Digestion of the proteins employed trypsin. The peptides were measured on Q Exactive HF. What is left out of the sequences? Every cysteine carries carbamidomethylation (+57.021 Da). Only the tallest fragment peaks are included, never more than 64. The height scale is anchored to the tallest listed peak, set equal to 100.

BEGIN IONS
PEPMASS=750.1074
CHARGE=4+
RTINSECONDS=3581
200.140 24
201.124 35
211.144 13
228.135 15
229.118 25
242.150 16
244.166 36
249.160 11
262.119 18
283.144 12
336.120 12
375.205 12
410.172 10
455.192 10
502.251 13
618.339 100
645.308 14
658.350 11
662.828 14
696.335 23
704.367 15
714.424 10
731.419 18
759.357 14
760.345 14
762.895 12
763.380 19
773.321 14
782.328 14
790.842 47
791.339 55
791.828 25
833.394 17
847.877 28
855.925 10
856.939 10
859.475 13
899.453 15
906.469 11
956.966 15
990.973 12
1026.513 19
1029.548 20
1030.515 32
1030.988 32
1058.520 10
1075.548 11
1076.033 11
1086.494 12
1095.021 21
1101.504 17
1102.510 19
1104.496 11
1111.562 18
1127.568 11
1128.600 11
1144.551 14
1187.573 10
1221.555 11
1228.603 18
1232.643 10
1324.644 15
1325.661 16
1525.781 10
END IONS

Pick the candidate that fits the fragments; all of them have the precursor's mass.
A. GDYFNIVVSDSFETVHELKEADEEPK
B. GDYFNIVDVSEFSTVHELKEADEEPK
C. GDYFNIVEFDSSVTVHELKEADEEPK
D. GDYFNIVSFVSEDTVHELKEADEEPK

(C)
A count of matched b and y ions gives 11 for A, 11 for B, 15 for C and 11 for D.

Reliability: firm
Fragment assignments: 244.166 is y2, 336.120 is b3, 375.205 is internal FNI, 502.251 is y4, 662.828 is y11++, 762.895 is y13++, 763.380 is y20+++, 855.925 is y15++, 899.453 is y16++, 956.966 is y17++, 1030.515 is y18++, 1058.520 is y9, 1086.494 is y19-NH3++, 1095.021 is y19++, 1144.551 is y20++, 1187.573 is y10, 1324.644 is y11